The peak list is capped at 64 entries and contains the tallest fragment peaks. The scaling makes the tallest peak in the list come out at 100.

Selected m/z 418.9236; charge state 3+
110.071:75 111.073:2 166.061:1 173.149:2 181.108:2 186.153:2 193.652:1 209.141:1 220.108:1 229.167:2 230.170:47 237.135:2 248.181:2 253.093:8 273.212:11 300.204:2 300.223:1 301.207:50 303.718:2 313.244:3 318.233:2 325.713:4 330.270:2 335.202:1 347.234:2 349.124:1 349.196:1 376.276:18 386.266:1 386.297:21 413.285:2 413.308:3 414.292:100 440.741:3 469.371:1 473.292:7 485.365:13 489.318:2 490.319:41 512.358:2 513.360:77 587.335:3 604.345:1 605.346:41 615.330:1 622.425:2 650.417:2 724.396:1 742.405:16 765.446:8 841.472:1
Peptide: [+229.1629]-AIVHDNK[+229.1629], 99%
Modifications: a TMT 6/10/11-plex tag on the N-terminus and a TMT 6/10/11-plex tag on K7
Mass error: -0.6 ppm
Matched intensity: 92%
From protein: Filamin B (FLNB, A0A8C0PEU4)
Organism: Canis lupus
Measured neutral mass: 1253.749 Da
Fragment assignments:
- 110.071: H immonium
- 111.073: H immonium 13C
- 209.141: internal VH-28
- 230.170: whole tag
- 237.135: internal VH
- 253.093: internal HD
- 273.212: a1
- 301.207: b1
- 325.713: b4^2
- 376.276: y1
- 386.297: a2
- 414.292: b2
- 473.292: y2-17
- 485.365: a3
- 490.319: y2
- 513.360: b3
- 587.335: y3-18
- 605.346: y3
- 622.425: a4
- 650.417: b4
- 724.396: y4-18
- 742.405: y4
- 765.446: b5
- 841.472: y5

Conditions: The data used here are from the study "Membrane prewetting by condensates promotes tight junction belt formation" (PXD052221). Species sampled: Canis lupus familiaris. Recorded for this sample: strain: MDCK-II. Digested with trypsin. The instrument in this experiment was Orbitrap Fusion Lumos.